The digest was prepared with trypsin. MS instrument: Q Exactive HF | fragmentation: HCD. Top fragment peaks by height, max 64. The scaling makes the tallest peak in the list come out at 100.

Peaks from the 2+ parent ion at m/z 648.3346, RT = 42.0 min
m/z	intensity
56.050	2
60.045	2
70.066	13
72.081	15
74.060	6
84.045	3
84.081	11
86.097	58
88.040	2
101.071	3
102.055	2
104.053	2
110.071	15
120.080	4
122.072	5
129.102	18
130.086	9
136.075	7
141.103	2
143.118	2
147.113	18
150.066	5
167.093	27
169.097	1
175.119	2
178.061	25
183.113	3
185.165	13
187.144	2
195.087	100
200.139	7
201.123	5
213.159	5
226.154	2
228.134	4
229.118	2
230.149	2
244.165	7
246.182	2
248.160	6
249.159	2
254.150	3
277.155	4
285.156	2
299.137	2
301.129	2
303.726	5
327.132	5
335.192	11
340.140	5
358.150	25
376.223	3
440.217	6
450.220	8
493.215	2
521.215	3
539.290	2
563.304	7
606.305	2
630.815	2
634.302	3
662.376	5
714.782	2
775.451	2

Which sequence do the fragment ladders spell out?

Neutral mass 1294.655 Da (precursor m/z 648.3346, 2+).

y series, C-terminal end first, starting from the mass of water plus a proton (19.018):
y1 147.113: +128.095 = K
y2 248.160: +101.047 = T
y3 335.192: +87.032 = S
y4 450.220: +115.028 = D
y5 563.304: +113.084 = L/I
y6 662.376: +99.072 = V
y7 775.451: +113.075 = L/I
Step from the last y ion to MH+: 520.21 = a gap that this step does not resolve

Starting from a proton (1.007), the b series reads from the N-terminus:
b2 195.087: +194.080 = tentatively G + H, order unknown
b3 358.150: +163.063 = Y
b4 521.215: +163.065 = Y
b5 634.302: +113.087 = L/I

Reading, N- to C-terminus: <194.080>YYLVLDSTK (unresolved stretches are given as masses). L = Leu or Ile.

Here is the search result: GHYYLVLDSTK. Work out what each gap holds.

The gap of 194.080 is GH, calculated 194.080.
Whole peptide: calculated 1294.656 Da, measured 1294.655.

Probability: 99%
Annotated peaks:
60.045 → immonium S
72.081 → immonium V
74.060 → immonium T
84.081 → immonium K-NH3
86.097 → immonium L/I
88.040 → immonium D
110.071 → immonium H
129.102 → y(1)-H2O
130.086 → y(1)-NH3
136.075 → immonium Y
147.113 → y(1)
167.093 → a(2)
185.165 → int. LV-CO
195.087 → b(2)
201.123 → int. LD-CO
213.159 → int. LV
229.118 → int. LD
230.149 → y(2)-H2O
248.160 → y(2)
249.159 → int. YL-CO
277.155 → int. YL
299.137 → int. YY-CO
301.129 → int. HY
327.132 → int. YY
335.192 → y(3)
340.140 → b(3)-H2O
358.150 → b(3)
376.223 → int. YLV
440.217 → int. YYL
450.220 → y(4)
493.215 → a(4)
521.215 → b(4)
539.290 → int. YYLV
563.304 → y(5)
606.305 → a(5)
634.302 → b(5)
662.376 → y(6)
775.451 → y(7)